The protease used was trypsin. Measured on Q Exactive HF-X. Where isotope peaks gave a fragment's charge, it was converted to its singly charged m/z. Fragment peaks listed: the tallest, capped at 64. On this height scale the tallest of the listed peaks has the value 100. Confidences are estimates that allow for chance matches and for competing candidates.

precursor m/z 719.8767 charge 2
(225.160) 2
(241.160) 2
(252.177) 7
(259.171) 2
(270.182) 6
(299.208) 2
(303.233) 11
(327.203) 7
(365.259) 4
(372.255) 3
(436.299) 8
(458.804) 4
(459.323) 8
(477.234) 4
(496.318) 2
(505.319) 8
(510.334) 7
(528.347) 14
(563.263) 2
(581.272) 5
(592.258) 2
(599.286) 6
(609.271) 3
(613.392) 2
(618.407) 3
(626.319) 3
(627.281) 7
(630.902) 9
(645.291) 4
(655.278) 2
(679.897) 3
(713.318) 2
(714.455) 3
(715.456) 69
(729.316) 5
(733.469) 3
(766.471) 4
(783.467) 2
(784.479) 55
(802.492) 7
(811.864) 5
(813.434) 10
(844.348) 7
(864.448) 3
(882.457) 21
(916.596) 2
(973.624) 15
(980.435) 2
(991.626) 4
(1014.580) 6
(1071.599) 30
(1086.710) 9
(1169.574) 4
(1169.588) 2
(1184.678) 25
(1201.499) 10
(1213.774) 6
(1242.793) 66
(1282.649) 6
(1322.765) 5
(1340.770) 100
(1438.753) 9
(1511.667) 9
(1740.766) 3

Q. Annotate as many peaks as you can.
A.
252.177,y2+
270.182,b3+
299.208,a4+
303.233,internal-LGK(+4)
327.203,b4+
365.259,y3+
436.299,y4+
459.323,b5+
505.319,y5-H3PO4+
528.347,b6-H3PO4+
618.407,y6-H3PO4+
626.319,b6+
715.456,y7-H3PO4+
813.434,y7+
882.457,y8-H3PO4+
980.435,y8+
1014.580,y9-H3PO4+
1071.599,y10-H3PO4+
1169.574,y10+
1184.678,y11-H3PO4+
1282.649,y11+
1438.753,parent+

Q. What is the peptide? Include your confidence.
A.
1. GVLGK(+4)S(ph)PLS(ph)ALAR(+6), probability 99%

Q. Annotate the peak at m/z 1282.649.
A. m/z 1282.649 is y11+: the last 11 residues (LGKSPLSALAR), charge 1+.

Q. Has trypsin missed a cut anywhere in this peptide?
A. Missed cleavages: none.

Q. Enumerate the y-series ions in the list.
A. y2, y3, y4, y7, y8, y10 and y11.

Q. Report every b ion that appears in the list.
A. b3, b4, b5 and b6.